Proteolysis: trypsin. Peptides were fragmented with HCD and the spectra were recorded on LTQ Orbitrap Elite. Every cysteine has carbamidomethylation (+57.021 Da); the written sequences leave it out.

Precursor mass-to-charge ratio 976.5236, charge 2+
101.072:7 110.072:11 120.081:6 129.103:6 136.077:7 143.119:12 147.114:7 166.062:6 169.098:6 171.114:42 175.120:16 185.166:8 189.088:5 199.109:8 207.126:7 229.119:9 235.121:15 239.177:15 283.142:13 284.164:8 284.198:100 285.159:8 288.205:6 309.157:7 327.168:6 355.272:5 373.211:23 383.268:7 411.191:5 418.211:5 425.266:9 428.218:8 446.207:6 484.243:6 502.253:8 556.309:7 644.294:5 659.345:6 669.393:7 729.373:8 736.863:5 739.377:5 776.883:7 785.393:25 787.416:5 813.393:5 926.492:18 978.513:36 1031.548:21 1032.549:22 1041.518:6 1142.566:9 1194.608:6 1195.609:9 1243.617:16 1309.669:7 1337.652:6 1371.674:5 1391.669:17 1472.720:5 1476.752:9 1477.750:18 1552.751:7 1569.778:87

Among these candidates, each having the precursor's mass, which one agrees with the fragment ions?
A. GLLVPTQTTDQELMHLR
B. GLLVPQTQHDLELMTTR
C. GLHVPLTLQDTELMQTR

Select A (GLLVPTQTTDQELMHLR). The counts of b and y ions that match are 17 for A, 9 for B and 2 for C.

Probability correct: 99%
Fragment assignments:
- 101.072: imm. Q
- 110.072: imm. H
- 143.119: a2
- 171.114: b2
- 175.120: y1
- 199.109: PT internal
- 284.198: b3
- 288.205: y2
- 309.157: PTQ-H2O internal
- 327.168: PTQ internal
- 355.272: a4
- 383.268: b4
- 425.266: y3
- 428.218: PTQT internal
- 556.309: y4
- 644.294: PTQTTD internal
- 669.393: y5
- 736.863: y12(2+)
- 776.883: y13-NH3(2+)
- 785.393: y13(2+)
- 926.492: y7
- 1041.518: y8
- 1142.566: y9
- 1243.617: y10
- 1371.674: y11
- 1472.720: y12
- 1552.751: y13-NH3
- 1569.778: y13
Probable co-eluting peptide: STLGNPANYPFATIEPEK, 2+, precursor 974.99. Ions: y1 147.114, b2 189.088, y3 373.211, y4 502.253, y9 1031.548, y10 1194.608, y13 1476.752